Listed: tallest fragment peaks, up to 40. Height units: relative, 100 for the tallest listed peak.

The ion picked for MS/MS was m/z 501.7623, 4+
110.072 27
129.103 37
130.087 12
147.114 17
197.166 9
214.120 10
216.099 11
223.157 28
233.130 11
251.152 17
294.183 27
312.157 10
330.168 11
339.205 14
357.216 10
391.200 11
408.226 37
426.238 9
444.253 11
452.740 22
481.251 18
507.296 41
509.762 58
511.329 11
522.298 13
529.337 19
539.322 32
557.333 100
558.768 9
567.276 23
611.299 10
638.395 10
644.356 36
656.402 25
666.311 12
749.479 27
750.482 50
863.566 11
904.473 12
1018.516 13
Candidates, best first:
1) KVESLVNTN[Deamidated]GGPYHVNFK - firm
Formula: C90H138N24O28; Calculated monoisotopic mass: 2003.0112 Da; Matched intensity: 80%; From protein: GTPase IMAP family member 8 (GIMAP8, Q8ND71); Position in protein: 188-205; Species: Homo sapiens; Order taken from the database: K1-E3, N7-T8, P12-Y13
Peak annotations: 147.11 y1+ | 294.18 y2+ | 408.23 y3+ | 507.30 y4+ | 644.36 y5+ | 904.47 y7+ | 452.74 y7++ | 481.25 y8++ | 1018.52 y9+ | 509.76 y9++ | 567.28 y10++ | 357.22 b3+ | 444.25 b4+ | 557.33 b5+ | 656.40 b6+ | 129.10 y1-H2O+ | 130.09 y1-NH3+ | 391.20 y3-NH3+ | 558.77 y10-NH3++ | 666.31 y12-NH3++ | 339.21 b3-H2O+ | 426.24 b4-H2O+ | 539.32 b5-H2O+ | 638.40 b6-H2O+ | 529.34 a5+ | 214.12 int VN | 216.10 int NT | 312.16 int ESL-H2O | 330.17 int ESL | 611.30 int PYHVN | 110.07 immonium H

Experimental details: The sample under study is from Homo sapiens. Protein cleavage by trypsin. Note that fragmentation was by HCD.